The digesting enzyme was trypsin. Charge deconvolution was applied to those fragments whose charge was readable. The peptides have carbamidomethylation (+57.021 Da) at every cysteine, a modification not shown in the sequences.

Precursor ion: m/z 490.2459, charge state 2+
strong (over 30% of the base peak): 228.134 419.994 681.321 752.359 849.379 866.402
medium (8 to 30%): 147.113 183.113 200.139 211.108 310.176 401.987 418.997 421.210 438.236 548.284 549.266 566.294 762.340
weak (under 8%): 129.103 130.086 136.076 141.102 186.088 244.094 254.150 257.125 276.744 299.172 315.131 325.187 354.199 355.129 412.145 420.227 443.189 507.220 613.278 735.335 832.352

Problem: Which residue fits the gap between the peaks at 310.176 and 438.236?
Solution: A gap of 128.060 fits glutamine (Q), residue mass 128.059.

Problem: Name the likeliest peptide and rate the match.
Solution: LNADQQYK (0.99)

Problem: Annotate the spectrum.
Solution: 129.103 -> y(1)-H2O, 130.086 -> y(1)-NH3, 136.076 -> Y immonium, 147.113 -> y(1), 186.088 -> NA internal, 200.139 -> a(2), 211.108 -> b(2)-NH3, 228.134 -> b(2), 244.094 -> DQ internal, 257.125 -> QQ internal, 299.172 -> b(3), 310.176 -> y(2), 315.131 -> ADQ internal, 420.227 -> y(3)-H2O, 421.210 -> y(3)-NH3, 438.236 -> y(3), 443.189 -> ADQQ internal, 548.284 -> y(4)-H2O, 549.266 -> y(4)-NH3, 566.294 -> y(4), 681.321 -> y(5), 735.335 -> y(6)-NH3, 752.359 -> y(6), 849.379 -> y(7)-NH3, 866.402 -> y(7)